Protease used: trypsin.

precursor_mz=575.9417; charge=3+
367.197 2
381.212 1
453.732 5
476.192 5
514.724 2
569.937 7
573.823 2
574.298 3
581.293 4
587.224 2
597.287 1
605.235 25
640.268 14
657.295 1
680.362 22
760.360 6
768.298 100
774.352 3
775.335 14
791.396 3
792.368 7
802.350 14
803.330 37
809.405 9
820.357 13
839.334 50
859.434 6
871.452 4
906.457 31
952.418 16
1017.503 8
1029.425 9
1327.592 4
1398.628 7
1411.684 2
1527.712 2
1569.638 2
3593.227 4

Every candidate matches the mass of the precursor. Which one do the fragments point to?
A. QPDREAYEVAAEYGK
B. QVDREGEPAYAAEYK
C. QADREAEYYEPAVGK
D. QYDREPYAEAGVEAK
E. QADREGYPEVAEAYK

E.

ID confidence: firm, 99%
Peak labels: b7-NH3 at 803.330 | y8 at 906.457 | y6 at 680.362 | b7-H2O at 802.350 | b6-NH3 at 640.268 | b7 at 820.357 | y7 at 809.405 | b9-NH3 at 1029.425 | a7 at 792.368 | p-H2O 3+ at 569.937 | b13-H2O at 1398.628 | y8 2+ at 453.732 | b12-H2O at 1327.592 | y5 at 581.293 | y7-H2O at 791.396 | b9-H2O 2+ at 514.724 | y12 at 1411.684 | b6 at 657.295 | int. PEVAEA at 597.287 | y3 at 381.212